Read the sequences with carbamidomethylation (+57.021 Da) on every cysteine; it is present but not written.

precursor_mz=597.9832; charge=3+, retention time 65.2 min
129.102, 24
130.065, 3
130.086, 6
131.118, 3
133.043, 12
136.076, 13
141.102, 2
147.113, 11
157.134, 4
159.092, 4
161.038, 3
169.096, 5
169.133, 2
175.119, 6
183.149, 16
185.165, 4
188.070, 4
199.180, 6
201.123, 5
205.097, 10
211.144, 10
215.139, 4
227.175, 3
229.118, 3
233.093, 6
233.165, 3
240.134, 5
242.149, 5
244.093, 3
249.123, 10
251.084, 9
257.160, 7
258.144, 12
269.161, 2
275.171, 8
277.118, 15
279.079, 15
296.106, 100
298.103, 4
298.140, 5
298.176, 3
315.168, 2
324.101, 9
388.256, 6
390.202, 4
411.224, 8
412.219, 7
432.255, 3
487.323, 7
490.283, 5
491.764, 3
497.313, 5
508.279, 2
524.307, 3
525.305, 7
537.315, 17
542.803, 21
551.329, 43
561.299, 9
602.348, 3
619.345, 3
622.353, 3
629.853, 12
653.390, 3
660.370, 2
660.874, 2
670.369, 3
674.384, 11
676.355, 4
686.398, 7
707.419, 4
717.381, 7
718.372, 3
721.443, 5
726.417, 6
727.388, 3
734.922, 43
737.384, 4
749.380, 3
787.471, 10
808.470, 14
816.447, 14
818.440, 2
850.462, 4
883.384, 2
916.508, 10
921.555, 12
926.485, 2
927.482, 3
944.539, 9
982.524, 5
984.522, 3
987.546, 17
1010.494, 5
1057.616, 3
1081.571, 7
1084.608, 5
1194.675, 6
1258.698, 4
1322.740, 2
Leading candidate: CYPLSNLKVDDVLQK 0.99
Elemental formula: C79H130N20O25S; Calculated monoisotopic mass: 1790.9237 Da; Precursor mass error: +2.3 ppm; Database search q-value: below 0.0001; Protein match: NADH dehydrogenase [ubiquinone] 1 alpha subcomplex subunit 2 (100117608, A0A7M6UVE9); Taxon: Nasonia vitripennis; Precursor neutral mass: 1790.928 Da; Stretches of unproven order: C1-Y2, S5-N6
Labelled peaks: y1-H2O = 129.102, y1-NH3 = 130.086, a1 = 133.043, imm Y = 136.076, y1 = 147.113, y2-H2O = 257.160, y2-NH3 = 258.144, y2 = 275.171, a2 = 296.106, int. PLS = 298.176, int. LSN = 315.168, b2 = 324.101, y3 = 388.256, int. PLSN = 412.219, y4 = 487.323, y13(3+) = 490.283, int. PLSNL = 525.305, y5 = 602.348, y11(2+) = 629.853, y12(2+) = 686.398, y6 = 717.381, y13(2+) = 734.922, y7 = 816.447, y8 = 944.539, y9 = 1057.616, y11 = 1258.698
Probably mixed in: IACLDFSLQK, charge 2, m/z 597.81; its peaks: y5 = 622.353, y6 = 737.384, y7 = 850.462, y8 = 1010.494

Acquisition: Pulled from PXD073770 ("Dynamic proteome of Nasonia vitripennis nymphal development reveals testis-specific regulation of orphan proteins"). Sample species: Nasonia vitripennis. The protease used was trypsin. Acquisition was done on Q Exactive HF.